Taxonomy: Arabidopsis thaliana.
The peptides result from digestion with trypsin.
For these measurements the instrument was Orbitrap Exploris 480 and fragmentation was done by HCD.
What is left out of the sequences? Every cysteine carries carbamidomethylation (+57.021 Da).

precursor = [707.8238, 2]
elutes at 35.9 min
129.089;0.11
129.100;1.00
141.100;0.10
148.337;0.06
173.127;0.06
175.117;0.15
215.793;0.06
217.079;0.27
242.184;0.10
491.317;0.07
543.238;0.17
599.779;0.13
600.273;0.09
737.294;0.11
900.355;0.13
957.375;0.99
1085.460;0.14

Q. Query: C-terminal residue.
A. It is arginine (R).

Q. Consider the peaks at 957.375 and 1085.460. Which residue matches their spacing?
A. The gap amounts to 128.085; the matching residue is lysine (K) at residue mass 128.095.

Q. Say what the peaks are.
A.
  175.117 y1
  217.079 b2
  242.184 int(LK)
  543.238 y8++
  599.779 y9++
  737.294 y5
  900.355 y6
  957.375 y7
  1085.460 y8

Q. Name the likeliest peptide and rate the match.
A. TDLKGYCESWR (prob. 99%)

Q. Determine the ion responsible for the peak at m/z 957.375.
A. m/z 957.375 is y7: the last 7 residues (GYCESWR), charge 1+.

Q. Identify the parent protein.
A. (thale cress) hypothetical protein (AXX17_At1g03340, A0A178WEF3), residues 49 to 59.

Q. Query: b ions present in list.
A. b2.